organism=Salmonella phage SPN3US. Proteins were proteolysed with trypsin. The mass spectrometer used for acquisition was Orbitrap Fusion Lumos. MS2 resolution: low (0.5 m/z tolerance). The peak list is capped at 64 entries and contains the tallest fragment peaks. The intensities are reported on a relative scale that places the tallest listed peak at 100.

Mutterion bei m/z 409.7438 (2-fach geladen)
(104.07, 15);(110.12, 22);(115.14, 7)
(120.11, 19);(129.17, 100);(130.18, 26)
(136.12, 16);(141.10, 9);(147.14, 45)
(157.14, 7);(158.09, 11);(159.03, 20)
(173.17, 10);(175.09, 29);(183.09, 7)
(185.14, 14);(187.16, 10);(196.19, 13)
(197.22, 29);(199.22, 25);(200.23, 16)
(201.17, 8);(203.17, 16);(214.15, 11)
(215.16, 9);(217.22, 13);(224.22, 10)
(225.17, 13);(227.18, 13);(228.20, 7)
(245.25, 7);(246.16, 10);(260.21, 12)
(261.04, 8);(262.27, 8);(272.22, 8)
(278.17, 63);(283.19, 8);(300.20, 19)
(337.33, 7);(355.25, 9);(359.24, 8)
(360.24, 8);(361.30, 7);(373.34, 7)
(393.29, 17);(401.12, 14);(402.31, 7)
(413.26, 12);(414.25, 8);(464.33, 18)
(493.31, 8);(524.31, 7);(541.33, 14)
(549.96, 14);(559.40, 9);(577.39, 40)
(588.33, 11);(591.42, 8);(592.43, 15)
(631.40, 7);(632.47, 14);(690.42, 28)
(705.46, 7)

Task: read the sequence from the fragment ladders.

The 2+ precursor ion, m/z 409.7438, has neutral mass 817.473 Da.

From the C-terminus, the y series, with water plus one proton (19.018) as its origin:
y1 147.14: +128.12 = K/Q
y2 278.17: +131.03 = M
y3 393.29: +115.12 = D
y4 464.33: +71.04 = A
y5 577.39: +113.06 = L/I
y6 690.42: +113.03 = L/I
Beyond the last y ion, up to the whole peptide (MH+): 128.06 = K/Q

The b series is read from the N-terminus and starts from a proton (1.007):
b(n) 355.25: +354.24 = a gap, not read here
b(n) 541.33: +186.08 = a gap (could be W, or A + D, or E + G, or S + V, in either order)
MH+ minus water minus the last b ion: 259.14 = a gap (could be C(+57.02) + V, or K/Q + M, in either order)

With a calculated mass of 817.473 Da, KLLADMK is the matched peptide. Note that the steps do not separate L from I or K from Q.

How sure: 99%
Peak assignments: imm(M) at 104.07, y1-H2O at 129.17, y1 at 147.14, a2 at 214.15, b2-H2O at 224.22, b2-NH3 at 225.17, y2-H2O at 260.21, y2 at 278.17, b3-H2O at 337.33, b3 at 355.25, y3 at 393.29, y4 at 464.33, b5-NH3 at 524.31, b5 at 541.33, y5 at 577.39, y6 at 690.42